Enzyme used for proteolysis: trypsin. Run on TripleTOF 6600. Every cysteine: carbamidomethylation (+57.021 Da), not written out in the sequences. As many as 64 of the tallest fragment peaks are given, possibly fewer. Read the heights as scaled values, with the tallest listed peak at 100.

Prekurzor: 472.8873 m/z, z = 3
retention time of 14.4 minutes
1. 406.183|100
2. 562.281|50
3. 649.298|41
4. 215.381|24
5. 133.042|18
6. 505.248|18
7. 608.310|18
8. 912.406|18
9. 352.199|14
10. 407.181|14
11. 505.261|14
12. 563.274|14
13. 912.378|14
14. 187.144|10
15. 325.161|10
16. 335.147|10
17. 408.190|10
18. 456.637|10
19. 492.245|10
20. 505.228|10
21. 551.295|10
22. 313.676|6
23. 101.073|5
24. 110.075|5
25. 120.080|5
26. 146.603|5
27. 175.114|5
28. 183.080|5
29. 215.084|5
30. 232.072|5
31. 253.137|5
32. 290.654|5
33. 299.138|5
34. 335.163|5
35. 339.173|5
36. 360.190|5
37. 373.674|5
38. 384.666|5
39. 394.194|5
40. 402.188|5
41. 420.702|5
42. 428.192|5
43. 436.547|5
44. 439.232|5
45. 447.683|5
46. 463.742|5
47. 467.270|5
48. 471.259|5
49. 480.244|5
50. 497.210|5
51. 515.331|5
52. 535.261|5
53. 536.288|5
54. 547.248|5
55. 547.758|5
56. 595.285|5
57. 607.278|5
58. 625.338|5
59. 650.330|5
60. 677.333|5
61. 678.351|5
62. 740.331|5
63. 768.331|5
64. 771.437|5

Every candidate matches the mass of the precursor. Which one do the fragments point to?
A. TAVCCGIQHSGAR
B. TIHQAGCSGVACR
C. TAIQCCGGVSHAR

B

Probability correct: 99%
Marked peaks: 175.114 y1, 335.147 y2, 406.183 y3, 505.261 y4, 253.137 y4++, 562.281 y5, 649.298 y6, 325.161 y6++, 352.199 b3, 480.244 b4, 551.295 b5, 608.310 b6, 768.331 b7, 384.666 b7++, 428.192 b8++, 912.406 b9, 447.683 b9-H2O++, 187.144 a2, 232.072 AC internal, 101.073 imm Q, 133.042 imm C(cam), 407.181 y3 13C